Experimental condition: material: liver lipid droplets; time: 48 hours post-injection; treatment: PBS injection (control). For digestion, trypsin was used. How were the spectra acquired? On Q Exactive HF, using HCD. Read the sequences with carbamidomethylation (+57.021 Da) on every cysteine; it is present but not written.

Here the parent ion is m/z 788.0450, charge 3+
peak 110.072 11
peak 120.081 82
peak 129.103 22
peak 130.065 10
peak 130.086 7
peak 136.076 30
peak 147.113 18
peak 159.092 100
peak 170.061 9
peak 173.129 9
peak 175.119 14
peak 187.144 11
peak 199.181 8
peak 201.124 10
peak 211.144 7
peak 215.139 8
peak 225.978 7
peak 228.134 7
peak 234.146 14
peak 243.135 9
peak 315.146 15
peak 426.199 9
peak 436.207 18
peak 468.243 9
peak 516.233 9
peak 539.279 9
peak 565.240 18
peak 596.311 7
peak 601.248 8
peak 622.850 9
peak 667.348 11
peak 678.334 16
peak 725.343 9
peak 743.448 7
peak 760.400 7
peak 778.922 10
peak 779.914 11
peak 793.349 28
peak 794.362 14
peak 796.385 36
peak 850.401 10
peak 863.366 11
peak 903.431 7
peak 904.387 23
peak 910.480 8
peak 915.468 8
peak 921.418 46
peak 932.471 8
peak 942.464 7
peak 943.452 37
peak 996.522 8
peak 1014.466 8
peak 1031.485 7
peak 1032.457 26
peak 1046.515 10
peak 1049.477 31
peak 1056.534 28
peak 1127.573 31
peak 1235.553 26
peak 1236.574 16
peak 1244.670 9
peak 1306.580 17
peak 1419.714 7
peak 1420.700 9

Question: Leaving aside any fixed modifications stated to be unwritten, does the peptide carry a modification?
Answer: None to report.

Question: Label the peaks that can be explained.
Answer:
- 147.113: y1 +K
- 234.146: y2 +S
- 436.207: y4 +SD
- 565.240: y5 +E
- 678.334: y6 +L
- 793.349: y7 +D
- 921.418: y8 +Q
- 1049.477: y9 +Q
- 1235.553: y10 +W
- 1306.580: y11 +A
- 426.199: b4
- 539.279: b5 +I
- 667.348: b6 +Q
- 796.385: b7 +E
- 943.452: b8 +F
- 1056.534: b9 +L
- 1127.573: b10 +A
- 129.103: y1-H2O
- 130.086: y1-NH3
- 904.387: y8-NH3
- 1032.457: y9-NH3
- 516.233: y9-H2O²⁺
- 903.431: y15-H2O²⁺
- 215.139: internal-EI-CO
- 243.135: internal-EI
- 315.146: internal-WQ
- 468.243: internal-PQEI
- 725.343: internal-PQEIQE
- 120.081: imm F
- 159.092: imm W

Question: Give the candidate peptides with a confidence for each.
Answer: APQEIQEFLAWQQDLESDSK
Match confidence: confident, 99%
Other candidates: -